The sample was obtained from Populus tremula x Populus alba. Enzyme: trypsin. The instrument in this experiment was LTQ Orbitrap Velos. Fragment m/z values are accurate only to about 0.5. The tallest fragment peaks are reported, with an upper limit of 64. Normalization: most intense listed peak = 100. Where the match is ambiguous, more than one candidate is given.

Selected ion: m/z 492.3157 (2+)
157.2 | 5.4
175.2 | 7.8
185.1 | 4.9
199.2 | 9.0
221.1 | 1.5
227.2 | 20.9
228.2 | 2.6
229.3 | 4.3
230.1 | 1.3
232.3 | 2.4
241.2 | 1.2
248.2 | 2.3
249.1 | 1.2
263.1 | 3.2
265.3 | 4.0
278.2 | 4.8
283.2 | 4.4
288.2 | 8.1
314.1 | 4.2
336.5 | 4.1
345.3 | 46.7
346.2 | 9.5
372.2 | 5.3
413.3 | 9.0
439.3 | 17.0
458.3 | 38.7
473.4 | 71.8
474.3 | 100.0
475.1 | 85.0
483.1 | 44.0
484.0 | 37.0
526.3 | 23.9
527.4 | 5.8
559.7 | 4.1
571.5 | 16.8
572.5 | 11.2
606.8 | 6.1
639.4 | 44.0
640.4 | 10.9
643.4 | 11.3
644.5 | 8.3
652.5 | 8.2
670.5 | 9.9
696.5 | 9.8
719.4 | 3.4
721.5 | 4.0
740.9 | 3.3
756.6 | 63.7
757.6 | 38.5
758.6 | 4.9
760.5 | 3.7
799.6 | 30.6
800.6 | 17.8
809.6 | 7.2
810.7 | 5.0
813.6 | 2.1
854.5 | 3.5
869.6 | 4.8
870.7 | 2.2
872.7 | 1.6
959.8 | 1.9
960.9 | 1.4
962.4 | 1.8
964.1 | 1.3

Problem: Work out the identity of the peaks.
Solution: 175.2 y1; 288.2 y2; 345.3 y3; 458.3 y4; 571.5 y5; 670.5 y6; 799.6 y7; 185.1 b2; 314.1 b3; 413.3 b4; 526.3 b5; 639.4 b6; 696.5 b7; 809.6 b8; 652.5 y6-H2O; 483.1 precursor-H2O++; 527.4 b5 isotope; 640.4 b6 isotope; 800.6 y7 isotope

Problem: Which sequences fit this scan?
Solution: {"AIEVLLGIR": "99%"}

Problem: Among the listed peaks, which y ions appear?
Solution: y1, y2, y3, y4, y5, y6 and y7.

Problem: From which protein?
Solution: Uncharacterized protein (POPTR_017G073900v4, A0ACC0RQF4, Populus trichocarpa), residues 607 to 615 (other genes whose proteins hold it: 4).

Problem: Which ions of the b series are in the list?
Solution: b2, b3, b4, b5, b6, b7 and b8.

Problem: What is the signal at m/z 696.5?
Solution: What appears at m/z 696.5 is b7, namely the first 7 residues (AIEVLLG), charge 1+.